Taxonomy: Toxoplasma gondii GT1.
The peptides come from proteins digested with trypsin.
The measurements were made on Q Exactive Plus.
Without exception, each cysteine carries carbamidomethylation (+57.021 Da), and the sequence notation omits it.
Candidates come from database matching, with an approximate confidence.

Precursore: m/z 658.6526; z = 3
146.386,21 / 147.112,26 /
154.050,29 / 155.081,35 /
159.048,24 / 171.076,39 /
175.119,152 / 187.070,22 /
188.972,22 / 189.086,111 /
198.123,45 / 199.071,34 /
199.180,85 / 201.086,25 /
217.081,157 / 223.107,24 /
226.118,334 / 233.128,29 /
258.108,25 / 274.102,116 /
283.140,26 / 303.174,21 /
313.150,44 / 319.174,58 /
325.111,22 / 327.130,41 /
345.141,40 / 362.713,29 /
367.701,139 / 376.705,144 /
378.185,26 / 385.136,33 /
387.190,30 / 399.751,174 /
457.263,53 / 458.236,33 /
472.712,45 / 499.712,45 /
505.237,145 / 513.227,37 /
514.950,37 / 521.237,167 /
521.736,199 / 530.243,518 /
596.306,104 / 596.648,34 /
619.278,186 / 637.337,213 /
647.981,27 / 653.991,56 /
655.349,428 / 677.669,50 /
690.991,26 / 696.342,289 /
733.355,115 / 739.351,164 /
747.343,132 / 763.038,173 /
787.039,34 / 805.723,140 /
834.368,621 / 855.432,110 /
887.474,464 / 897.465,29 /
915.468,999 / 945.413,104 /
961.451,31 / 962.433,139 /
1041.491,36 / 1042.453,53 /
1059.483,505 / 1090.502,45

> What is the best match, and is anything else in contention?
RPGLSGSPYPQSQNGSGER
Confidence in the match: 99%
Runners-up: n/a

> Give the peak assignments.
- y1, 175.119
- y5, 505.237
- y6, 619.278
- y7, 747.343
- y8, 834.368
- y9, 962.433
- y10, 1059.483
- y10 2+, 530.243
- b7, 655.349
- b8 2+, 376.705
- b9, 915.468
- b9 2+, 458.236
- y9-H2O 2+, 472.712
- y10-NH3, 1042.453
- y10-H2O 2+, 521.237
- y10-NH3 2+, 521.736
- b7-H2O, 637.337
- b7-H2O 2+, 319.174
- b8-H2O 2+, 367.701
- b9-H2O, 897.465
- a9, 887.474
- internal PG, 155.081
- internal GE, 187.070
- internal PQ-CO, 198.123
- internal PQ, 226.118
- internal SGE, 274.102
- internal PQS, 313.150

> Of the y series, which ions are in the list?
y1, y5, y6, y7, y8, y9 and y10.

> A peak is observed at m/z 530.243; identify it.
m/z 530.243 is due to y10 2+, that is, the last 10 residues (PQSQNGSGER), charge 2+.